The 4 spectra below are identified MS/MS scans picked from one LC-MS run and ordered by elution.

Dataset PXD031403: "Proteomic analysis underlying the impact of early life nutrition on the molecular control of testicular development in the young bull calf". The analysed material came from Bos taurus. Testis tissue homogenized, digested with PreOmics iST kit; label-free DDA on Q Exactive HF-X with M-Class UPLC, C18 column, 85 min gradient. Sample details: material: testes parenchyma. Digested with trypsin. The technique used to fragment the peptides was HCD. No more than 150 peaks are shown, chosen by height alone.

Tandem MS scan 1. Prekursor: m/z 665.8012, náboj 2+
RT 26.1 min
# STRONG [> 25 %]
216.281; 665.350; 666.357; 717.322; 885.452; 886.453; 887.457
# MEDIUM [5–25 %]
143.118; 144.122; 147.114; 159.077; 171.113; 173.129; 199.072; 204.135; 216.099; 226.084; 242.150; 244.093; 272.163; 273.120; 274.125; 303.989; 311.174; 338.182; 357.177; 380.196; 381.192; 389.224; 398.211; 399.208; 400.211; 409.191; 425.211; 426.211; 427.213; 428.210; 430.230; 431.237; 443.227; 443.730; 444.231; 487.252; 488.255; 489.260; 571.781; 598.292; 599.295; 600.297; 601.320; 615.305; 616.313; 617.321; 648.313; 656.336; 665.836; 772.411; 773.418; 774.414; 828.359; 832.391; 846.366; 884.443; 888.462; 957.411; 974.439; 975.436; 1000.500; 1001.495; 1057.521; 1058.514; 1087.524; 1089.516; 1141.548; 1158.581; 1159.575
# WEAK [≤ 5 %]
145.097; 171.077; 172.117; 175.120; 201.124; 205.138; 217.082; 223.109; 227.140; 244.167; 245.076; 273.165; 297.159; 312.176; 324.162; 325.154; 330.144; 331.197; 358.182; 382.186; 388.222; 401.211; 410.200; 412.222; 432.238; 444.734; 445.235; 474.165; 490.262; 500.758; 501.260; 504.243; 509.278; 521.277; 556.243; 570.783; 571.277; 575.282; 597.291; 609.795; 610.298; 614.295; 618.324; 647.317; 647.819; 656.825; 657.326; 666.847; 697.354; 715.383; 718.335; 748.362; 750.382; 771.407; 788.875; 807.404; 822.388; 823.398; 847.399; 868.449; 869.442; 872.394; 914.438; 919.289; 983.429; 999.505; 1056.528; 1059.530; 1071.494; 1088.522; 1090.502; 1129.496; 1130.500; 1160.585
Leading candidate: NELQEPC(+57.02)ESPK
Chance of being right: 90%
Interpreted peaks: 147.114 (y1); 216.099 (a2); 226.084 (b2-H2O); 227.140 (y2-NH3); 244.093 (b2); 244.167 (y2); 331.197 (y3); 357.177 (b3); 358.182 (b3 M+1); 717.322 (y6); 828.359 (y7-H2O); 846.366 (y7); 957.411 (y8-NH3); 974.439 (y8); 975.436 (y8 M+1); 1087.524 (y9); 1088.522 (y9 M+1)

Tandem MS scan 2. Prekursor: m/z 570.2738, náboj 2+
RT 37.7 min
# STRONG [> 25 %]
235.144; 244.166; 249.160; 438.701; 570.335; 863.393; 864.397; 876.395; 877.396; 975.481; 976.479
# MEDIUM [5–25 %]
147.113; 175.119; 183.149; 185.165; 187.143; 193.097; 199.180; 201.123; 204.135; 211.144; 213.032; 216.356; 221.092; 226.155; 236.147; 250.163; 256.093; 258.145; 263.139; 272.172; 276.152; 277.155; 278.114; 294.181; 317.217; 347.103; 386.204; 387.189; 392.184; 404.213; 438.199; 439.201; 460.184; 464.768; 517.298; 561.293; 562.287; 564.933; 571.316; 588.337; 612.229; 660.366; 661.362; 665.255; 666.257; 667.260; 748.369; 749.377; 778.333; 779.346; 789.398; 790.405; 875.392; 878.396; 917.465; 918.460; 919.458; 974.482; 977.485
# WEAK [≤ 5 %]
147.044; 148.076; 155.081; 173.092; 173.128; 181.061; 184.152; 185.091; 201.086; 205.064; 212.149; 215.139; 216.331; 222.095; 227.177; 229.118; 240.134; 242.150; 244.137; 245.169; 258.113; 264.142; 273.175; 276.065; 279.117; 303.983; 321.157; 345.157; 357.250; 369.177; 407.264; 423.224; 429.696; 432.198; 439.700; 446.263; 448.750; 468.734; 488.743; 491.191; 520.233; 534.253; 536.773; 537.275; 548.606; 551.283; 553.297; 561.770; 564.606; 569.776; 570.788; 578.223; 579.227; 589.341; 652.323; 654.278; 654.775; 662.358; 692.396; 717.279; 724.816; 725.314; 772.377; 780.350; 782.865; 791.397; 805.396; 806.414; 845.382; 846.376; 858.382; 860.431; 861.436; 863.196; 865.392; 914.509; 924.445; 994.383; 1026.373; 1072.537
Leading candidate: YLDC(+57.02)ALQEK
Chance of being right: 99%
Interpreted peaks: 147.113 (y1); 249.160 (a2); 250.163 (a2 M+1); 258.145 (y2-H2O); 276.152 (y2); 277.155 (b2); 345.157 (int. C(+57.02)AL); 347.103 (int. DC(+57.02)A); 386.204 (y3-H2O); 387.189 (y3-NH3); 392.184 (b3); 404.213 (y3); 432.198 (y7++); 460.184 (int. LDC(+57.02)A); 488.743 (y8++); 517.298 (y4); 588.337 (y5); 589.341 (y5 M+1); 748.369 (y6); 749.377 (y6 M+1); 845.382 (y7-H2O); 846.376 (b7-H2O); 863.393 (y7); 864.397 (y7 M+1)
Further peaks fit a co-eluting peptide: YGGAEVDELGK [z=2] - 204.135 (y2); 221.092 (b2); 278.114 (b3); 317.217 (y3); 446.263 (y4); 789.398 (y7); 860.431 (y8); 974.482 (y10)

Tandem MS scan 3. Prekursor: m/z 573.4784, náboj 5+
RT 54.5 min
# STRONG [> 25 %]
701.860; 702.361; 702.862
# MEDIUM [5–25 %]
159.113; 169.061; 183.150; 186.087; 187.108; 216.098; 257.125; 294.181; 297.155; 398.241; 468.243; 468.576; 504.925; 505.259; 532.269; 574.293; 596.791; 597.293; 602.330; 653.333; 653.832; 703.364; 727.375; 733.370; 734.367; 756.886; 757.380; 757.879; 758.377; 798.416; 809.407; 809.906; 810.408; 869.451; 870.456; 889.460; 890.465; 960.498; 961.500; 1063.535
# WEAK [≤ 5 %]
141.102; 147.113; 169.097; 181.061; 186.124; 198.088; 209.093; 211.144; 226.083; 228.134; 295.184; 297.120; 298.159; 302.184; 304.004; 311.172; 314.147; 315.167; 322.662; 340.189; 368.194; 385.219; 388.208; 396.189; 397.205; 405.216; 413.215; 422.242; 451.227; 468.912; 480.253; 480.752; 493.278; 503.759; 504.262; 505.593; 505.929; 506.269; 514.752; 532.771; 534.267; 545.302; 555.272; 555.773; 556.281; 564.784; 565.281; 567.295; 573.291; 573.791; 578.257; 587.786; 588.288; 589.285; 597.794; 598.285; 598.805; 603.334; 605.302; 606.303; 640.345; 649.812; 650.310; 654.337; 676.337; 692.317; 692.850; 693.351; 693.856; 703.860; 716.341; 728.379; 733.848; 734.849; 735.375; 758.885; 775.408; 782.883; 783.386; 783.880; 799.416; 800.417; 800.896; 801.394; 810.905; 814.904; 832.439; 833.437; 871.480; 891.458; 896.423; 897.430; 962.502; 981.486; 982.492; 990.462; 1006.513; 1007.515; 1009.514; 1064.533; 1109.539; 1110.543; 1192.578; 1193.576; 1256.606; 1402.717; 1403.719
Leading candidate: YSVLQQHAEANGVDGVDALDTASHTHK
Chance of being right: 90%
Interpreted peaks: 147.113 (y1); 368.194 (y3-NH3); 385.219 (y3); 451.227 (y13+++); 505.259 (y9++); 532.269 (y10-NH3++); 532.771 (y10-NH3++ M+1); 555.272 (b10-H2O++); 555.773 (b10-NH3++); 598.285 (y11++); 649.812 (b12++); 650.310 (b12++ M+1); 676.337 (y13++); 733.848 (y14++); 896.423 (y8); 897.430 (y8 M+1); 1009.514 (y9); 1063.535 (y10-NH3); 1064.533 (y10-NH3 M+1); 1109.539 (b10-H2O); 1110.543 (b10-H2O M+1)
Further peaks fit a co-eluting peptide: GQAGVMGFPGPK [z=2] - 186.087 (b2); 257.125 (b3); 314.147 (b4); 398.241 (y4); 413.215 (b5); 602.330 (y6); 733.370 (y7); 832.439 (y8); 889.460 (y9); 960.498 (y10)

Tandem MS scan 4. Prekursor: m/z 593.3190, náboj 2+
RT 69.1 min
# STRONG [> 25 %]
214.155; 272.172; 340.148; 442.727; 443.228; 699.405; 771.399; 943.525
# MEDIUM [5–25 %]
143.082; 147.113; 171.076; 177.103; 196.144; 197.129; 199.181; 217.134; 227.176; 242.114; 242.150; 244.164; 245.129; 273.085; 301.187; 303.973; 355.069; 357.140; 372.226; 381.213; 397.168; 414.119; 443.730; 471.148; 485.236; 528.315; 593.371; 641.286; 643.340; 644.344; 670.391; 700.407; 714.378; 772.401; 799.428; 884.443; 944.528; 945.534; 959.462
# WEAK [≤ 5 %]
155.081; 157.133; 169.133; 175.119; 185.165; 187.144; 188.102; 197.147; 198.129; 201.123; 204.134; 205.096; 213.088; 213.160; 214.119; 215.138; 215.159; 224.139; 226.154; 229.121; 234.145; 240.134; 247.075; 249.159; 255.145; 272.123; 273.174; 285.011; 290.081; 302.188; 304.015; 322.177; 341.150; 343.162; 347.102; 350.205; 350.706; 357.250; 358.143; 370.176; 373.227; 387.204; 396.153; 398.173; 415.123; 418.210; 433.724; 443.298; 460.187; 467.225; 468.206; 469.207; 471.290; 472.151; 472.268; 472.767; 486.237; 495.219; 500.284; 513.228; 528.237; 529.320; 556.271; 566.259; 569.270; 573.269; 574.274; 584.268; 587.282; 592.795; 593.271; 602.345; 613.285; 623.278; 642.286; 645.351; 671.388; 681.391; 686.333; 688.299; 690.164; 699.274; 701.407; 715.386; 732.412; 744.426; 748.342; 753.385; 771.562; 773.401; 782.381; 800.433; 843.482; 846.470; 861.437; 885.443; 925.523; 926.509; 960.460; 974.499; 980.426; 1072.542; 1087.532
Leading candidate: LLC(+57.02)EGLLDPR
Chance of being right: 90%
Interpreted peaks: 175.119 (y1); 199.181 (a2); 227.176 (b2); 255.145 (y2-NH3); 272.172 (y2); 273.174 (y2 M+1); 370.176 (y3-NH3); 387.204 (b3); 500.284 (y4); 573.269 (b5); 670.391 (y6); 799.428 (b7); 800.433 (b7 M+1); 959.462 (y8); 960.460 (y8 M+1); 1072.542 (y9)